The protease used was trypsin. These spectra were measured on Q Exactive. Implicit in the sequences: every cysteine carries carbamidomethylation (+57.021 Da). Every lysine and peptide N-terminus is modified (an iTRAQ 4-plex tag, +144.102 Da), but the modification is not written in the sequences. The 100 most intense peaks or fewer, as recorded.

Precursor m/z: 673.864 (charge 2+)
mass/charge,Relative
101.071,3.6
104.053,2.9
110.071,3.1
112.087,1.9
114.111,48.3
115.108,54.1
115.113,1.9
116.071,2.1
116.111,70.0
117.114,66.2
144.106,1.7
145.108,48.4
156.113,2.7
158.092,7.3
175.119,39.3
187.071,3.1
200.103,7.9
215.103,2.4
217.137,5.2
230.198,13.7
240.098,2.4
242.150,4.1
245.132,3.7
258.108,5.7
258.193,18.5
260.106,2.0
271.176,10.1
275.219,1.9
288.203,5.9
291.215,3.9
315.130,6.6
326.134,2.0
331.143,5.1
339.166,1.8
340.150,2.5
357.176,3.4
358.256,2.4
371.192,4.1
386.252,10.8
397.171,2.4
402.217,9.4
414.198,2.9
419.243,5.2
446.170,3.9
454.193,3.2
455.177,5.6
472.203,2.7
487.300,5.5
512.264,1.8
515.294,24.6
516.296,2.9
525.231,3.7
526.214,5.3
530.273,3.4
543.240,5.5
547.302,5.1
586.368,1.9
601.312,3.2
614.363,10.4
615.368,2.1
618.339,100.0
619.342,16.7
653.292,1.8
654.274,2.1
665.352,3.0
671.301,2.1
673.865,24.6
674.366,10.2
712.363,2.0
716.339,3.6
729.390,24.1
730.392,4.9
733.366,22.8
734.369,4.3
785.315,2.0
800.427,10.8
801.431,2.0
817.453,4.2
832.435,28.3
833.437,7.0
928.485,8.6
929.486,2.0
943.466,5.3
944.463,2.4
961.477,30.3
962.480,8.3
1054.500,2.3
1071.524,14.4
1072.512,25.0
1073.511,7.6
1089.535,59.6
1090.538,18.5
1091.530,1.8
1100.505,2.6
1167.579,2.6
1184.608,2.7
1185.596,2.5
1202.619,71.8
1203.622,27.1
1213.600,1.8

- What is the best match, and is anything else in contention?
  #1 IQEVDAQMLR: 99%

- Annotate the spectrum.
  101.071 Imm-Q | 104.053 Imm-M | 112.087 Imm-R-NH3 | 114.111 reporter ion | 115.108 reporter ion | 115.113 reporter ion | 116.111 reporter ion | 117.114 reporter ion | 145.108 tag ion | 158.092 y1-NH3 | 175.119 y1 | 187.071 DA internal | 200.103 AQ internal | 215.103 VD internal | 217.137 ML-CO internal | 230.198 a1 | 240.098 QE-H2O internal | 245.132 ML internal | 258.108 QE internal | 258.193 b1 | 260.106 QM internal | 271.176 y2-NH3 | 288.203 y2 | 315.130 DAQ internal | 331.143 AQM internal | 339.166 QEV-H2O internal | 357.176 QEV internal | 358.256 a2 | 386.252 b2 | 402.217 y3-NH3 | 414.198 VDAQ internal | 419.243 y3 | 446.170 DAQM internal | 472.203 QEVD internal | 487.300 a3 | 515.294 b3 | 516.296 b3 isotope | 530.273 y4-NH3 | 547.302 y4 | 586.368 a4 | 601.312 y5-NH3 | 614.363 b4 | 615.368 b4 isotope | 618.339 y5 | 619.342 y5 isotope | 665.352 precursor-NH3++ | 673.865 precursor++ | 674.366 precursor++ isotope | 712.363 b5-NH3 | 716.339 y6-NH3 | 729.390 b5 | 730.392 b5 isotope | 733.366 y6 | 734.369 y6 isotope | 800.427 b6 | 801.431 b6 isotope | 832.435 y7 | 833.437 y7 isotope | 928.485 b7 | 929.486 b7 isotope | 943.466 y8-H2O | 944.463 y8-H2O isotope | 961.477 y8 | 962.480 y8 isotope | 1071.524 y9-H2O | 1072.512 y9-NH3 | 1073.511 y9-NH3 isotope | 1089.535 y9 | 1090.538 y9 isotope

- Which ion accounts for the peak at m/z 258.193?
  The ion b1 accounts for m/z 258.193: the first residue (I), charge 1+.

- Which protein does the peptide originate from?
  Cytochrome b-c1 complex subunit 1, mitochondrial (Uqcrc1, Q9CZ13), residues 433 to 442.

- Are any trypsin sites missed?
  It has none.

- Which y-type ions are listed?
  y1, y2, y3, y4, y5, y6, y7, y8 and y9.